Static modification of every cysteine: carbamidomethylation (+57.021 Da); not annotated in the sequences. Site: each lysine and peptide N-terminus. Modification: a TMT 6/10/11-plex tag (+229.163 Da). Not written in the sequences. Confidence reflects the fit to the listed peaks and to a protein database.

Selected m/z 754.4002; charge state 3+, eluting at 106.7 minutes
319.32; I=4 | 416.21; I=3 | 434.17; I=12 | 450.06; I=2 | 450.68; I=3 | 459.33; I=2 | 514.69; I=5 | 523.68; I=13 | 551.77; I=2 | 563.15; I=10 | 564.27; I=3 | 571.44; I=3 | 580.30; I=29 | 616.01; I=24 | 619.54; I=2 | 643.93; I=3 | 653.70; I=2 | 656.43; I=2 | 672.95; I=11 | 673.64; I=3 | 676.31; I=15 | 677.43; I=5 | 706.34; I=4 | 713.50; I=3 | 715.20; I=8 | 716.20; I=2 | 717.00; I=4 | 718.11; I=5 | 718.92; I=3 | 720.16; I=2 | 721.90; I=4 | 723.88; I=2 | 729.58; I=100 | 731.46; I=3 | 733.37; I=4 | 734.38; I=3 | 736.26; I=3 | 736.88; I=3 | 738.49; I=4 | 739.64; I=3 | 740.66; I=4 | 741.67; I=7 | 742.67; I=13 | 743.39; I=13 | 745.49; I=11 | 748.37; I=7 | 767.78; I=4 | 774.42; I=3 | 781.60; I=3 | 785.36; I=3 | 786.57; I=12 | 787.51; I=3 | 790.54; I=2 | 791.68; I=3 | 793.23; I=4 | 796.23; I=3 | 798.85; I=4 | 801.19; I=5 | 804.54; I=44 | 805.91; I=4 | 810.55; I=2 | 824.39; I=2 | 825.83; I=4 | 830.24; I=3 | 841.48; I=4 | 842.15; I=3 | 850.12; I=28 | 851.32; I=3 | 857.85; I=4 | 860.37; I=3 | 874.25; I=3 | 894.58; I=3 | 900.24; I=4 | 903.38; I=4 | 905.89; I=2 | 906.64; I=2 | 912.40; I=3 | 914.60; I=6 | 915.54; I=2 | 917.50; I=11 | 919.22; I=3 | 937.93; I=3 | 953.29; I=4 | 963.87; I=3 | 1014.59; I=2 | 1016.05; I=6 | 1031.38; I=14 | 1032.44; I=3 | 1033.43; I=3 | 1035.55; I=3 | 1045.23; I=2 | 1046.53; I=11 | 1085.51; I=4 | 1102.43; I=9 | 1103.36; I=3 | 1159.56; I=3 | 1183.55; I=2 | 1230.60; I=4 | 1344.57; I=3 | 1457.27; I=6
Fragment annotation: 434.17 y4+, 563.15 y5+ +E, 676.31 y6+ +I, 1031.38 y9+ +NIQ, 1102.43 y10+ +A, 551.77 y10++, 1046.53 b8+, 523.68 b8++, 1159.56 b9+ +I, 580.30 b9++, 1230.60 b10+ +A, 616.01 b10++, 850.12 b14++, 672.95 y12++ or b11++, 729.58 y13++ or b12++, 786.57 b6-H2O+ or y7-H2O+, 804.54 y7+ or b6+, 917.50 y8+ or b7+, 564.27 y5+ isotope, 677.43 y6+ isotope, 1032.44 y9+ isotope, 1103.36 y10+ isotope
Rank 1: LSSEGTLEIANIQIEDSGR
Reliability: 98%
Modified residues: only the fixed ones
Chemical formula: C92[13C]4H162N25[15N]O36
Theoretical neutral mass: 2260.1750 Da
Precursor error: +1.7 ppm
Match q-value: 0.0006
Protein: Leucine-rich repeat neuronal protein 1 (Lrrn1, Q61809)
Observed mass: 2260.179 Da

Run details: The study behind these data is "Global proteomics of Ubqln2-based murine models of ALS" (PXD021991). Species listed for the study: Homo sapiens and Mus musculus. enzyme=trypsin. Ion dissociation was performed by CID. The fragment scans are low resolution (about ±0.5 m/z).